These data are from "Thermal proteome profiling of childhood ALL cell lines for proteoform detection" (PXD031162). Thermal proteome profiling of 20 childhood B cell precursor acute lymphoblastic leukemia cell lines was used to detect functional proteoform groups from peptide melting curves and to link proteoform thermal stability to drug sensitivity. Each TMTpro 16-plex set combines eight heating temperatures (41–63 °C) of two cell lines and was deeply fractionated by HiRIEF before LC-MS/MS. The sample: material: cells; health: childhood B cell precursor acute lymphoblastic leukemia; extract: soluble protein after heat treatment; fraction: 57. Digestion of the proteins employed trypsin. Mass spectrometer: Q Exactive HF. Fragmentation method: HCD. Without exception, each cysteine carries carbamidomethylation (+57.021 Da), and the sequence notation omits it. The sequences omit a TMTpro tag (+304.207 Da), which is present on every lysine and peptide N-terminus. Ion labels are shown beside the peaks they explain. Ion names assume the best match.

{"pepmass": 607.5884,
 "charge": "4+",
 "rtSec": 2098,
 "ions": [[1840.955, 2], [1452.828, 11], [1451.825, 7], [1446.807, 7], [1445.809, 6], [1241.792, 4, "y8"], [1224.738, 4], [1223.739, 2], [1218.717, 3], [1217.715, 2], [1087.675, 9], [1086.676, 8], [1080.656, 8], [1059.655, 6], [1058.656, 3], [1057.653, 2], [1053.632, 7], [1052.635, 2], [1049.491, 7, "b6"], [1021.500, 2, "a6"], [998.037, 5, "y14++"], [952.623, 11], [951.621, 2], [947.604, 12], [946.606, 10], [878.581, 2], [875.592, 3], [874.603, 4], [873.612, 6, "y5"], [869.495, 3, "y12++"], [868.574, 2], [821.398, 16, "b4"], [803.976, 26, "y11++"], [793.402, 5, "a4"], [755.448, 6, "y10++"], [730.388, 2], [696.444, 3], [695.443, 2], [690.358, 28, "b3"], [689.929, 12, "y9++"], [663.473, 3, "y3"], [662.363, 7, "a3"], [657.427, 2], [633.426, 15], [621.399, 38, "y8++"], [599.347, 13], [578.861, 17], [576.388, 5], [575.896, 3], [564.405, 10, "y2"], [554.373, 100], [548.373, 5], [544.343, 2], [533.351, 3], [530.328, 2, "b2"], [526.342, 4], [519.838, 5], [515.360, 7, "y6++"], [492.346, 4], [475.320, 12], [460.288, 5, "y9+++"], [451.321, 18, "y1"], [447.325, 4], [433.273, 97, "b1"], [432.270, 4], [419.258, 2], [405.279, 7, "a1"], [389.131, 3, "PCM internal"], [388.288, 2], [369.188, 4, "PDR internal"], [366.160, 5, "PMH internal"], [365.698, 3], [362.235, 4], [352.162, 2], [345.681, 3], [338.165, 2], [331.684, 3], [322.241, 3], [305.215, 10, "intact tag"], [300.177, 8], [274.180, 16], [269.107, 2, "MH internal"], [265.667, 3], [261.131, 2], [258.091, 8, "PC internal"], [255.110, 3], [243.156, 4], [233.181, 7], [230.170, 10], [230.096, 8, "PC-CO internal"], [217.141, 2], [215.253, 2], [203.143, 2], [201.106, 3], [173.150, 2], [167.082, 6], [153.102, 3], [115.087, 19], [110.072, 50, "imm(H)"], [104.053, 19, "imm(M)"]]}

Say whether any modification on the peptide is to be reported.
No modifications to list.

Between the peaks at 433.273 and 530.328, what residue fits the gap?
That is a gap of 97.055, so it matches proline (P) (residue mass 97.053).

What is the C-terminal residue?
Lysine (K)

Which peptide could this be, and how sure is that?
QPCMPMHPDRPLVIK, confident

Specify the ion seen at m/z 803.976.
m/z 803.976 represents y11++, namely the last 11 residues (PMHPDRPLVIK), charge 2+.